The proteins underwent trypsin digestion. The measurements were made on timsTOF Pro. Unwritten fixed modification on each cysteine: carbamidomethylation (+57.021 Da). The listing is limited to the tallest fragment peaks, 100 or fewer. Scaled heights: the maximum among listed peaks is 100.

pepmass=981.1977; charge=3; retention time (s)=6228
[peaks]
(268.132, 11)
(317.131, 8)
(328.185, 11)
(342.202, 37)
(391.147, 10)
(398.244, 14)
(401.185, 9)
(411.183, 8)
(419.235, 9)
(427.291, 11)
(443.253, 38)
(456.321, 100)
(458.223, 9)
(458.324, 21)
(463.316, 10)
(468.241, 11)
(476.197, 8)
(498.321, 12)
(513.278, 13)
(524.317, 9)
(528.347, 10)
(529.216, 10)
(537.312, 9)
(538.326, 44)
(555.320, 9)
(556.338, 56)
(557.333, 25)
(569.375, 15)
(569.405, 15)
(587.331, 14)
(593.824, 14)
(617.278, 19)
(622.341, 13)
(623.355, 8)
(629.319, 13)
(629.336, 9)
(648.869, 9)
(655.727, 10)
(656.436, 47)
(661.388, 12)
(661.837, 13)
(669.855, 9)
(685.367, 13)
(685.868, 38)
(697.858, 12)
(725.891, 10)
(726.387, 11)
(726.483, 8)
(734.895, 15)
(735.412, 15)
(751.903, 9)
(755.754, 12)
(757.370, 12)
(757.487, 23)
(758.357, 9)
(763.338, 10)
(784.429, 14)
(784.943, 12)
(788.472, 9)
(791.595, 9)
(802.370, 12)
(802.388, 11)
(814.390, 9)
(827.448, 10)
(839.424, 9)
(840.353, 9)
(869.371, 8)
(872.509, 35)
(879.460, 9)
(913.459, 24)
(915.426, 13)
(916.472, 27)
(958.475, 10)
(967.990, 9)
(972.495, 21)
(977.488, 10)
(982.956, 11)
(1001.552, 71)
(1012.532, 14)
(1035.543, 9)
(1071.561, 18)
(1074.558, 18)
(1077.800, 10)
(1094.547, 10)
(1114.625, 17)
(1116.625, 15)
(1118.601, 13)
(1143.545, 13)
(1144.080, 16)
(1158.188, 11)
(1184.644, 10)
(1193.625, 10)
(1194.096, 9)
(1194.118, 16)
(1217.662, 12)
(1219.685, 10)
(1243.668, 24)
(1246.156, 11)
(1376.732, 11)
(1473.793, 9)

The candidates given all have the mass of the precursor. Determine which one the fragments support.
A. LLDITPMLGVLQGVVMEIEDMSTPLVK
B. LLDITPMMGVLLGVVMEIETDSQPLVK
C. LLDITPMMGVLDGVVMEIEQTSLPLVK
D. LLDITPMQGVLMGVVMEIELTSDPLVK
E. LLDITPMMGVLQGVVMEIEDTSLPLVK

Option E.

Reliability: secure, 99%
Ion assignments: {"b3": 342.20, "internal-LDIT": 443.25, "y4": 456.32, "b5-H2O": 538.33, "b5": 556.34, "y5": 569.41, "y11 2+": 622.34, "internal-PMMGVL": 629.32, "y6": 656.44, "y7": 757.49, "b7": 784.43, "y8": 872.51, "y16 2+": 879.46, "b9": 972.50, "y9": 1001.55, "b10": 1071.56, "y10": 1114.63, "b11": 1184.64, "y22 2+": 1193.63, "y22 2+ M+1": 1194.12, "y11": 1243.67, "y13": 1473.79}